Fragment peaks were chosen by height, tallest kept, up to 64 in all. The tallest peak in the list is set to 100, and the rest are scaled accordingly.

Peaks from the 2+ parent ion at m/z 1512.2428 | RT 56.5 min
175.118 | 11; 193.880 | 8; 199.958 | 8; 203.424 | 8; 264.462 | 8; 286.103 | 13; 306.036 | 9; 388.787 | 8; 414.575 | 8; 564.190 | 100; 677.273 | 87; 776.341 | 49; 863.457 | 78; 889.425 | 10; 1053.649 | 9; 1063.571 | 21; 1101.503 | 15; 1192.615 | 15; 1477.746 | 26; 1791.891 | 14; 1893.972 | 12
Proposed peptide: [Delta:H(2)C(2)]-SGDYDIVITEIGGTVGDIESLPYIESVR
Reliability: low, 40%
Other candidates: none
Neutral mass: 3022.471 Da
Assigned peaks: 175.118 (y1), 286.103 (b3), 564.190 (b5), 677.273 (b6), 776.341 (b7), 863.457 (y7), 889.425 (b8), 1063.571 (y9), 1101.503 (b10-H2O), 1192.615 (y10), 1477.746 (y13), 1791.891 (y17)

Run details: The sample was obtained from Flavobacterium johnsoniae UW101. Conditions of this sample: strain: UW101; material: soluble fraction; extract: SDS-PAGE gel bands, trypsin digest. The protease used was trypsin. Acquisition was done on Orbitrap Fusion Lumos.